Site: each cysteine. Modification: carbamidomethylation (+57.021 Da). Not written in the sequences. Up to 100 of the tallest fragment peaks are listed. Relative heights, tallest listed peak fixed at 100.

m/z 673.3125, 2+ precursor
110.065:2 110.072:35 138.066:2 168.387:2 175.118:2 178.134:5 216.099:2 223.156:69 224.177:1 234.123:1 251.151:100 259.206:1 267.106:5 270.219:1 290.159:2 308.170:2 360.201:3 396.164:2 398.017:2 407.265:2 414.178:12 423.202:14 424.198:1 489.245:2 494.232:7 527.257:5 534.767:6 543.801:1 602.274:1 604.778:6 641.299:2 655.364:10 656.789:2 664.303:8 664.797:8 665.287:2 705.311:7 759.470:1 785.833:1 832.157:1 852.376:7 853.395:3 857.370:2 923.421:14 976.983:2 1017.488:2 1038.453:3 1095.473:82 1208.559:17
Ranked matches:
1) HIGDAFSEEANR 0.99
Modified residues: none; Calculated mass: 1344.6058 Da; Precursor mass error: +3.4 ppm; Bond coverage: 9 of 11; From protein: Lysyl oxidase homolog 3 (LOXL3, P58215); Position in protein: 728-739; Neutral mass: 1344.610 Da; Order taken from the database: S7-E8, A10-N11
Ion assignments: 110.072 is H immonium; 175.118 is y1; 223.156 is a2; 251.151 is b2; 290.159 is b3-18; 308.170 is b3; 360.201 is y3; 423.202 is b4; 489.245 is y4; 494.232 is b5; 604.778 is y11^2; 641.299 is b6; 664.303 is prec-18^2; 664.797 is prec-17^2; 705.311 is y6; 852.376 is y7; 857.370 is b8; 923.421 is y8; 1038.453 is y9; 1095.473 is y10; 1208.559 is y11

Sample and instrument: Source species: Homo sapiens. For these spectra the fragmentation method was HCD.